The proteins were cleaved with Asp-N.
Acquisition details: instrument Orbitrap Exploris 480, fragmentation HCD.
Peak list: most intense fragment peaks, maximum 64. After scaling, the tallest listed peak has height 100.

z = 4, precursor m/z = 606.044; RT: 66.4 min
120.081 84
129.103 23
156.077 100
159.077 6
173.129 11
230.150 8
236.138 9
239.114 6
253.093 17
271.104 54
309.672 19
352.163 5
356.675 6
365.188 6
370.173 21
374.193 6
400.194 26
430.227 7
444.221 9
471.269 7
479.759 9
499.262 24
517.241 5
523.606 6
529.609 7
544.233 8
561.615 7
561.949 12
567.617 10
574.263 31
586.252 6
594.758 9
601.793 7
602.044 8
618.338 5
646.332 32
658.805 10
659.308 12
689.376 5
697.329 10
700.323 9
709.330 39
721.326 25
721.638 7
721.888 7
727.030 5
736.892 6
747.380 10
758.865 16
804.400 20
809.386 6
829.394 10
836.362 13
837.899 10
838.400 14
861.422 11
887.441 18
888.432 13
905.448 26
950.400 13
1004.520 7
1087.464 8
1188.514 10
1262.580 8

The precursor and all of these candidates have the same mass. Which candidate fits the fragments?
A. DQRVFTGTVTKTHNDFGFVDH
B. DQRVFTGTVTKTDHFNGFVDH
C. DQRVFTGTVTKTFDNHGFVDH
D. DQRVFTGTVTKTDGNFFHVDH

Final answer: A, DQRVFTGTVTKTHNDFGFVDH.

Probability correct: 0.99
Annotation: {"imm(F)": 120.08, "y1": 156.08, "internal TG": 159.08, "internal TK": 230.15, "internal TH": 239.11, "y2-H2O": 253.09, "y2": 271.10, "y3-H2O": 352.16, "b6-H2O^2": 365.19, "y3": 370.17, "b6^2": 374.19, "b3": 400.19, "b8-H2O^2": 444.22, "a4": 471.27, "b4": 499.26, "y4": 517.24, "y9^2": 544.23, "b15^3": 567.62, "y5": 574.26, "y10^2": 594.76, "precursor-NH3^4": 601.79, "precursor-NH3^4 isotope": 602.04, "a5": 618.34, "b5": 646.33, "y11^2": 658.81, "y11^2 isotope": 659.31, "y12-H2O^2": 700.32, "y12^2": 709.33, "y6": 721.33, "b6": 747.38, "y13^2": 758.87, "b7": 804.40, "y14^2": 809.39, "y7": 836.36, "y15^2": 837.90, "y15^2 isotope": 838.40, "b8-H2O": 887.44, "b8": 905.45, "y8": 950.40, "b9": 1004.52, "y9": 1087.46, "y10": 1188.51}